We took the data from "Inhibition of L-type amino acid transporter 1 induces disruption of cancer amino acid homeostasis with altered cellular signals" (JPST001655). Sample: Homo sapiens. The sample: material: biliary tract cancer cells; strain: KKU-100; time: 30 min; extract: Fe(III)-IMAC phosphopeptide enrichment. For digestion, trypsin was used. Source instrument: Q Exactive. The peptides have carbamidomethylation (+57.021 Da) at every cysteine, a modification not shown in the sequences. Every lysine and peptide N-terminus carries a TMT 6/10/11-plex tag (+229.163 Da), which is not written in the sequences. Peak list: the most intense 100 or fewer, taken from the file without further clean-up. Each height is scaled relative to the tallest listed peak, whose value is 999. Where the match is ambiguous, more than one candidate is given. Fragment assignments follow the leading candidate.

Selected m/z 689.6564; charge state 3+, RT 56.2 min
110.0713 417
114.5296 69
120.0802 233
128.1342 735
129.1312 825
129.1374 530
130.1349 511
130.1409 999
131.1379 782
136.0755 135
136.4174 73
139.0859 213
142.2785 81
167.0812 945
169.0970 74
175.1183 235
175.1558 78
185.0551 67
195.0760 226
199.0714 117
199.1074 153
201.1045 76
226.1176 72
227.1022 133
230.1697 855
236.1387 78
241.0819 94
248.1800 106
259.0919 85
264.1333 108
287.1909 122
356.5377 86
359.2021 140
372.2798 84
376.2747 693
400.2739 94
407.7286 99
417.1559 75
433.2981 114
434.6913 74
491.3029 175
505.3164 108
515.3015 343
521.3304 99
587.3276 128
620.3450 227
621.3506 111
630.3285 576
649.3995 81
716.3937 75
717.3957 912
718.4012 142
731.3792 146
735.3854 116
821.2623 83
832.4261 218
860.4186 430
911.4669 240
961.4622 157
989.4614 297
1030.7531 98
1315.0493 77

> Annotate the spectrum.
- reporter ion, 128.1342
- reporter ion, 129.1312
- reporter ion, 129.1374
- reporter ion, 130.1349
- reporter ion, 130.1409
- reporter ion, 131.1379
- cleaved tag, 230.1697
- b1, 287.1909
- y4^2+, 359.2021
- a2, 372.2798
- y1, 376.2747
- b2, 400.2739
- y5^2+, 407.7286
- y2, 491.3029
- b3, 515.3015
- y3, 620.3450
- y3 isotope, 621.3506
- b4, 630.3285
- y4, 717.3957
- y4 isotope, 718.4012
- b5, 731.3792
- a6, 832.4261
- b6, 860.4186
- a7, 961.4622
- b7, 989.4614

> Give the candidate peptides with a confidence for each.
GLDDTEEPS[Phospho]PPEDK
ID confidence: almost certain